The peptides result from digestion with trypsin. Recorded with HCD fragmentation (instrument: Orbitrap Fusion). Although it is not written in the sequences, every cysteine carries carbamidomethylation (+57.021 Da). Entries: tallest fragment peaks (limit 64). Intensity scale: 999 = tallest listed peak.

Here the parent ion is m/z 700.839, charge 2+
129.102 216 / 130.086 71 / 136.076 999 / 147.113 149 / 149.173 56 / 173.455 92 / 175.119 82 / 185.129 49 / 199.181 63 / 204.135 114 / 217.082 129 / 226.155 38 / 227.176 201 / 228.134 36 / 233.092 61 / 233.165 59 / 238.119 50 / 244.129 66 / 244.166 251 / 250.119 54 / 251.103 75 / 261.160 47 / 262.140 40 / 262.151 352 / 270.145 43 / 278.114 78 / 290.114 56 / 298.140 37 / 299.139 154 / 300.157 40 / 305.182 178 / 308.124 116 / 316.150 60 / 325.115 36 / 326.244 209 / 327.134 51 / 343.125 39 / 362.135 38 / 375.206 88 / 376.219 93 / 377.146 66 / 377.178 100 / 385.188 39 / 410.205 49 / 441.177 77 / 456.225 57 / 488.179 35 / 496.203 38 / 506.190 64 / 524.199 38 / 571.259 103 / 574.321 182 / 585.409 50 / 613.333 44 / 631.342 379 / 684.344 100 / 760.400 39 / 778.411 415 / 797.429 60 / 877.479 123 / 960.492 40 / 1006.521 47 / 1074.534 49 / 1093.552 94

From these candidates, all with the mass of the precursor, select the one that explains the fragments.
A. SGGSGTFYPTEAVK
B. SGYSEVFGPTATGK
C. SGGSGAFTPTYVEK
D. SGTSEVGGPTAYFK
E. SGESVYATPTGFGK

Option B, SGYSEVFGPTATGK.

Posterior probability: 99%
Labelled peaks:
- 136.08: immonium Y
- 778.41: y8+
- 631.34: y7+
- 129.10: y1-H2O+
- 574.32: y6+
- 305.18: y3+
- 147.11: y1+
- 217.08: int SE
- 877.48: y9+
- 308.12: b3+
- 204.14: y2+
- 1093.55: y11+
- 376.22: y4+
- 251.10: int YS
- 130.09: y1-NH3+
- 377.15: b4-H2O+
- 506.19: b5-H2O+
- 233.09: int YS-H2O
- 316.15: int SEV
- 290.11: b3-H2O+
- 1006.52: y10+
- 613.33: y7-H2O+
- 270.15: int PTA
- 760.40: y8-H2O+
- 496.20: a5+
- 524.20: b5+
- 298.14: int SEV-H2O